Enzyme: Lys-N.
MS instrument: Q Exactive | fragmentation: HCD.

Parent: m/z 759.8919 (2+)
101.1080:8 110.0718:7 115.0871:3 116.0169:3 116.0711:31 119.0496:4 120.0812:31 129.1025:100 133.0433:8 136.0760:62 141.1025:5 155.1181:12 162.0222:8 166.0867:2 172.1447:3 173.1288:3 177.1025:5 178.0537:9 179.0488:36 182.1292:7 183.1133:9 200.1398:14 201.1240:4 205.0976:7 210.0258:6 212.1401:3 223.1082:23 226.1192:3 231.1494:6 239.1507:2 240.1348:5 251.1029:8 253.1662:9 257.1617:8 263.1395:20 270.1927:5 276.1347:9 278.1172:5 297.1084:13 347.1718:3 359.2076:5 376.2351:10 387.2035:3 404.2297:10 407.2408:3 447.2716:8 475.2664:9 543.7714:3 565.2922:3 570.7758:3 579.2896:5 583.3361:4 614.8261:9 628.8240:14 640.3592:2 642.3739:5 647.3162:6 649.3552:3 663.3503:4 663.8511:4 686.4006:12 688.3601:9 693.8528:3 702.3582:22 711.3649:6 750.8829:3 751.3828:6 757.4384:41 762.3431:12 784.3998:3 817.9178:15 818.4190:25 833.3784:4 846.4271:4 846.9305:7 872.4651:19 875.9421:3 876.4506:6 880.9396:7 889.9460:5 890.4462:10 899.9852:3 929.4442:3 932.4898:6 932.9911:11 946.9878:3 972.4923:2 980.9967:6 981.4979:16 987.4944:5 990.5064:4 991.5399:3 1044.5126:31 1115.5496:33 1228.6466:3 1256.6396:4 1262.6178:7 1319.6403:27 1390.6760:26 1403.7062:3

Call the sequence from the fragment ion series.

The uncharged mass of the precursor at m/z 759.8919 (2+) is 1517.769 Da.

Stepping through the y ions from the C-terminus, beginning from water plus a proton (19.018):
y1 116.0711: +97.0533 = P
y2 263.1395: +147.0684 = F
y? 686.4006: +423.2611 = a stretch of undetermined residues
y? 757.4384: +71.0378 = A
y? 872.4651: +115.0267 = D
y? 987.4944: +115.0293 = D
y? 1044.5126: +57.0182 = G
y? 1115.5496: +71.0370 = A
y? 1262.6178: +147.0682 = F
y? 1319.6403: +57.0225 = G
y? 1390.6760: +71.0357 = A
The last y ion falls 128.10 short of MH+, which corresponds to K

b ladder, starting at 1.007 for a proton, read from the N-terminus:
b2 200.1398: +199.1325 = a gap that could be A + K
b3 257.1617: +57.0219 = G
b4 404.2297: +147.0680 = F
b5 475.2664: +71.0367 = A
b7 647.3162: +172.0498 = a gap that could be D + G
b8 762.3431: +115.0269 = D
b9 833.3784: +71.0353 = A
b? 1256.6396: +423.2612 = a stretch of undetermined residues
b? 1403.7062: +147.0666 = F
The gap from the last b ion to the whole peptide (MH+, less water) is 97.06, which corresponds to P

From these steps alone: KAGFAGDDA[423.2612 Da]FP.

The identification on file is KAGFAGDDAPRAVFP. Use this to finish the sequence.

- PRAV: calculated 423.259, observed 423.2612
The peptide's calculated mass is 1517.763 Da.

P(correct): 0.99
Peak annotations: {"101.11": "a1", "116.07": "y1", "120.08": "imm. F", "172.14": "a2", "177.10": "int. GF-CO", "182.13": "b2-H2O", "183.11": "b2-NH3", "200.14": "b2", "205.10": "int. GF", "239.15": "b3-H2O", "240.13": "b3-NH3", "257.16": "b3", "263.14": "y2", "276.13": "int. AGF", "347.17": "int. AGFA", "376.24": "a4", "387.20": "b4-NH3", "404.23": "b4", "447.27": "a5", "475.27": "b5", "543.77": "b11++", "570.78": "b12-NH3++", "579.29": "b12++", "628.82": "b13++", "647.32": "b7", "686.40": "y6", "702.36": "b14++", "750.88": "precursor-H2O++", "751.38": "precursor-NH3++", "757.44": "y7", "762.34": "b8", "833.38": "b9", "872.47": "y8", "987.49": "y9", "1044.51": "y10", "1115.55": "y11", "1228.65": "a13", "1256.64": "b13", "1262.62": "y12", "1319.64": "y13", "1390.68": "y14", "1403.71": "b14"}